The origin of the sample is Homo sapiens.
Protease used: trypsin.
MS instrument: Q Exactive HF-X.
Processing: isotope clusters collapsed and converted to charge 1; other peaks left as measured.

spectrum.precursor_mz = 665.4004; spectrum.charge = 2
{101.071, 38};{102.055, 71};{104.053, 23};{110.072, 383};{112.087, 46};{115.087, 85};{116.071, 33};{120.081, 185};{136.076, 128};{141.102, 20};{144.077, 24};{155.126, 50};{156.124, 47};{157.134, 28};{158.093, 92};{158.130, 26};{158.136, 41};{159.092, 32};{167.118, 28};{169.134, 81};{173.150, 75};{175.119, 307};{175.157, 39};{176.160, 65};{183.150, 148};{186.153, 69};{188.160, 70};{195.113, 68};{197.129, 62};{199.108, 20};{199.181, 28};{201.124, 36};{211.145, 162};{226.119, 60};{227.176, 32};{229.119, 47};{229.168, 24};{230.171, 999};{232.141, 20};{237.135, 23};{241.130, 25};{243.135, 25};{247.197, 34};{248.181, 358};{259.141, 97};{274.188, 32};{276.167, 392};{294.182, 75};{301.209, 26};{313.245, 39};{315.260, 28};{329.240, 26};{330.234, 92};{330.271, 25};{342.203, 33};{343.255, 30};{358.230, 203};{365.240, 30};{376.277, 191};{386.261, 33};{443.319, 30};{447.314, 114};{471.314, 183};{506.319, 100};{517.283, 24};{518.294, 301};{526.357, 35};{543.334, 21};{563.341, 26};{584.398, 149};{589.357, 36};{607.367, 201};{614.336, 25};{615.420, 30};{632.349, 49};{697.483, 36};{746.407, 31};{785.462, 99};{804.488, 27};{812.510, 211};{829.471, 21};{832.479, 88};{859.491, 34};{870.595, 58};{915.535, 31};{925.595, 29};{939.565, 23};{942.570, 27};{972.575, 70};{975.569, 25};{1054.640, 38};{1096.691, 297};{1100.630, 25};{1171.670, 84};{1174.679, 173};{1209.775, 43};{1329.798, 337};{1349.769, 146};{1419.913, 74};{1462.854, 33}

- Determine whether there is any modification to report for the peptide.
  Yes, the peptide carries a TMT 6/10/11-plex tag on the N-terminus.

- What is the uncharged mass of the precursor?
  (m/z − 1.00728) × 2 = 1328.786 Da.

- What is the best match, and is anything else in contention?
  (tmt)-QLIIDLETR
Match probability: 0.99

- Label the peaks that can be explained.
  101.071 → Q immonium
102.055 → E immonium
112.087 → R-NH3 immonium
158.093 → y1-NH3
175.119 → y1
230.171 → whole tag
259.141 → y2-NH3
276.167 → y2
330.234 → a1
342.203 → internal IID
358.230 → b1
443.319 → a2
471.314 → b2
518.294 → y4
584.398 → b3
697.483 → b4
746.407 → y6
812.510 → b5
859.491 → y7
925.595 → b6
972.575 → y8
1054.640 → b7
1329.798 → p

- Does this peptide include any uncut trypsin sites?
  The peptide contains none.

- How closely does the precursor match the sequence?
  Calc. m/z 665.4006, error -0.3 ppm.

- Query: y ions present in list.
  y1, y2, y4, y6, y7 and y8.

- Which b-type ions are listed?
  b1, b2, b3, b4, b5, b6 and b7.